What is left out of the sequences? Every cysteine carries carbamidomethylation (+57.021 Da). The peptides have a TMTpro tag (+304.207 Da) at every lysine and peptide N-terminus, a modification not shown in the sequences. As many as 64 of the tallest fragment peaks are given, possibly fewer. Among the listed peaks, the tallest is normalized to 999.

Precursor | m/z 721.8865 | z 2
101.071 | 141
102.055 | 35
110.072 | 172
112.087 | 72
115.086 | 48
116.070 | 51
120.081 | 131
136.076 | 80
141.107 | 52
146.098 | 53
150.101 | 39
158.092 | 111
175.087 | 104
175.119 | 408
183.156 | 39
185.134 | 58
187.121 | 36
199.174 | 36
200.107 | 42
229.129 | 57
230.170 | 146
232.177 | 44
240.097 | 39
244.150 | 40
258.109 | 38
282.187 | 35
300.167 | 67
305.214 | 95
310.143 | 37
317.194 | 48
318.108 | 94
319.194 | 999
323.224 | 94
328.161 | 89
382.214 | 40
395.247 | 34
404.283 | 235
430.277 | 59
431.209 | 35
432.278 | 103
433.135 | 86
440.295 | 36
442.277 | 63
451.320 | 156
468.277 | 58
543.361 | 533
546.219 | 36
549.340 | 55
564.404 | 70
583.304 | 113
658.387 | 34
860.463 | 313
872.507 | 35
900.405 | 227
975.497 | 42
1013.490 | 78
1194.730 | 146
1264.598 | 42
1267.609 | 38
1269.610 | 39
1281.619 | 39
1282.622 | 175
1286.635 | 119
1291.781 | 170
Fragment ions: y1+ (175.119) | y3+ (317.194) | y4+ (430.277) | y5+ (543.361) | y6+ (658.387) | y7+ (860.463) | y8+ (975.497) | b1+ (468.277) | b2+ (583.304) | b4+ (900.405) | b5+ (1013.490) | y1-NH3+ (158.092) | y2-NH3+ (229.129) | y3-NH3+ (300.167) | internal-DW(ox)D (433.135) | internal-DW(ox)DL (546.219) | Imm-R-NH3 (112.087) | Imm-Y (136.076) | cleaved tag (305.214)
Putative peptide: YDW(ox)DLLAAR
ID confidence: probable
Formula: C60[13C]7H100N14[15N]2O19
Calculated monoisotopic mass: 1441.7526 Da
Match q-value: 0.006
From protein: 116 kDa U5 small nuclear ribonucleoprotein component (EFTUD2, Q15029)
Order taken from the database: none

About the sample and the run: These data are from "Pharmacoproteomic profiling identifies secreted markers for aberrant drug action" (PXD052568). The specimen is from Homo sapiens. The enzyme used for digestion was trypsin.